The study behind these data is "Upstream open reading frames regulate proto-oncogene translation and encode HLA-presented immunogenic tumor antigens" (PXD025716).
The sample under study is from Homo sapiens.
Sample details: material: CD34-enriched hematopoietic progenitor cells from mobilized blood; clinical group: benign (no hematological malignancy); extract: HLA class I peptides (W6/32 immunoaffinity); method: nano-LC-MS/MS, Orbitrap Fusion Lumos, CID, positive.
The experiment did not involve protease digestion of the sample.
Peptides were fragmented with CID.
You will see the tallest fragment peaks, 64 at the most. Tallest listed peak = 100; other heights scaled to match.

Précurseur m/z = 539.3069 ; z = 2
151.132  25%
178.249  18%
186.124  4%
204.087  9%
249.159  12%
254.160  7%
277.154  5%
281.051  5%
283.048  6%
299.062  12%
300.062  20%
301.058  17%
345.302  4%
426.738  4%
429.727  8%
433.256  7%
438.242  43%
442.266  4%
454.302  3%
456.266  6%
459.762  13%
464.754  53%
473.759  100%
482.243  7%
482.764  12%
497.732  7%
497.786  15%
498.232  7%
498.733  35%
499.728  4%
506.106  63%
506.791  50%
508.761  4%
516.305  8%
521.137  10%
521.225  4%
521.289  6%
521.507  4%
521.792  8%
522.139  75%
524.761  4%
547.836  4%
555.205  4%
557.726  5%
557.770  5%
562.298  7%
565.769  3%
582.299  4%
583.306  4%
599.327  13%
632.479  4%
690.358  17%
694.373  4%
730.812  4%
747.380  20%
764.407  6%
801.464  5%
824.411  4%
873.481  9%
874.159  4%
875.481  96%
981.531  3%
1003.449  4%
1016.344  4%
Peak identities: 516.305: y5; 801.464: y7 +RE; 277.154: b2 +YL; 433.256: b3 +R; 562.298: b4 +E; 690.358: b5 +Q; 747.380: b6 +G; 875.481: b7 +K; 438.242: b7 2+; 473.759: b8 2+ +A; 429.727: b7-NH3 2+; 464.754: b8-H2O 2+; 249.159: a2; 186.124: internal-GK
Best match: YLREQGKAL
ID confidence: firm
Modifications: none | Chemical formula: C48H80N14O14 | Precursor error: +1.3 ppm | Matched intensity: 41% | Cleavages seen: 7 of 8 | Protein: Cullin-3 (CUL3, Q13618) | Location: 320-328 | Organism: Homo sapiens | Precursor neutral mass: 1076.599 Da